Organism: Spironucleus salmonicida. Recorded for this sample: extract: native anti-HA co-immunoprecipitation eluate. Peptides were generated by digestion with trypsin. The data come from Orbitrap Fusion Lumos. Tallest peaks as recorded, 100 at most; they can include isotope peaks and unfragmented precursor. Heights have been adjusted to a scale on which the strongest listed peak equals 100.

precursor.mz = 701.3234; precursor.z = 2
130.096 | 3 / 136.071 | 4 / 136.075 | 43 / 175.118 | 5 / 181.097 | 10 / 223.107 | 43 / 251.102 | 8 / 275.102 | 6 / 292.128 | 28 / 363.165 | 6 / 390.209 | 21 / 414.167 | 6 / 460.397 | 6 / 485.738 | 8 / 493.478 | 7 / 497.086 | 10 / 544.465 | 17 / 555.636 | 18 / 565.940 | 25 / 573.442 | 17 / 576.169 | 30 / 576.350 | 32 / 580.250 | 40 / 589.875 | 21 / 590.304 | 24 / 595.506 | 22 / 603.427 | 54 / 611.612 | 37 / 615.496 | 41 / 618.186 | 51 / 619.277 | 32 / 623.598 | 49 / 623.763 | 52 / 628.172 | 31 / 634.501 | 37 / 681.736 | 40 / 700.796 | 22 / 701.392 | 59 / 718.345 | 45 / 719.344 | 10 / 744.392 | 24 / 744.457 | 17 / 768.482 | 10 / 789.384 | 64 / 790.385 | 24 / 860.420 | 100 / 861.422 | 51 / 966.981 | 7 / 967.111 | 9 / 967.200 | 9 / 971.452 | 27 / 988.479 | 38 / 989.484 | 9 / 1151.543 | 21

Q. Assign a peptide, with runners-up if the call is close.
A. SYYQAAVNDNTR
Conf.: 99%
Other contenders: -

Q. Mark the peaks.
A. 175.12 y1; 390.21 y3; 619.28 y5; 718.35 y6; 789.38 y7; 860.42 y8; 988.48 y9; 1151.54 y10; 251.10 b2; 414.17 b3; 971.45 y9-NH3; 485.74 y9-H2O^2+; 223.11 a2; 363.17 internal YQA; 136.08 imm Y; 719.34 y6 M+1; 790.39 y7 M+1; 861.42 y8 M+1; 989.48 y9 M+1

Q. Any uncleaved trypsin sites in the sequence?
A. No, none.

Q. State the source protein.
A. Trichohyalin-plectin-homology domain-containing protein (SS50377_12923, V6LTF1), residues 27 to 38.

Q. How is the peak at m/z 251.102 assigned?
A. The ion b2 gives the peak at m/z 251.102; it corresponds to the first 2 residues (SY), charge 1+.

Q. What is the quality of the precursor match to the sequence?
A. m/z (calc) = 701.3233; error = +0.1 ppm.